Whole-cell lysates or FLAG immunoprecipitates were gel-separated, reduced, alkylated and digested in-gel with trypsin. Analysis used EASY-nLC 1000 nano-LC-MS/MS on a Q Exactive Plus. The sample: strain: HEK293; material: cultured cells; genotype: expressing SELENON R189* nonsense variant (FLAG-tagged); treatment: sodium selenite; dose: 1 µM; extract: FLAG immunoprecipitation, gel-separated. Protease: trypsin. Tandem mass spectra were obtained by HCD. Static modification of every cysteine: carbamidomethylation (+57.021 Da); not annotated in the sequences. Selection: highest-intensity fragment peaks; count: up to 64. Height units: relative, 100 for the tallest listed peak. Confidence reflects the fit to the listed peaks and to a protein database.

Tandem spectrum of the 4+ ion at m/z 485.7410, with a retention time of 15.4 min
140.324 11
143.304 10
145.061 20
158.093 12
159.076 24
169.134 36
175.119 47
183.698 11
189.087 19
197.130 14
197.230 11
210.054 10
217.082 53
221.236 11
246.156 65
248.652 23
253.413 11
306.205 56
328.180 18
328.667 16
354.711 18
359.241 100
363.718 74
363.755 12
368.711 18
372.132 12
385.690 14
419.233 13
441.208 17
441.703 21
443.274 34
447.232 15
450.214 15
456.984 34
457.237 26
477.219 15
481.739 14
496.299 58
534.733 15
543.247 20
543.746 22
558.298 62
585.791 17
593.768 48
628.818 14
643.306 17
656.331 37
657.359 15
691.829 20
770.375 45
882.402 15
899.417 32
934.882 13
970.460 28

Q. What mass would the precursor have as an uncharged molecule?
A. 1938.935 Da = 4 × (m/z − 1.00728).

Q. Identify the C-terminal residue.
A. R, that is, arginine.

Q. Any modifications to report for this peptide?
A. No modifications to list.

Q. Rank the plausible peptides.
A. DGTRKPVTDAENCHLAR, probability 0.99

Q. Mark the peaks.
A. 359.241 y3; 246.156 y2; 558.298 b5; 496.299 y4; 217.082 internal TD; 593.768 y10(2+); 175.119 y1; 770.375 y6; 656.331 y5; 169.134 internal PV-CO; 443.274 internal GTRK; 456.984 y16(4+); 899.417 y7; 970.460 y8; 457.237 y16(4+) 13C; 159.076 internal GT; 248.652 y4(2+); 543.746 y9(2+) 13C; 441.703 y7-NH3(2+); 145.061 a2; 691.829 y12(2+); 543.247 y9(2+); 189.087 internal TD-CO; 328.180 b6(2+); 368.711 b7-H2O(2+); 585.791 b11(2+); 643.306 y11(2+); 441.208 y7-H2O(2+); 328.667 y5(2+); 534.733 y9-NH3(2+); 477.219 y8-NH3(2+); 450.214 y7(2+); 385.690 y6(2+); 197.130 internal PV; 419.233 b8-H2O(2+); 158.093 y1-NH3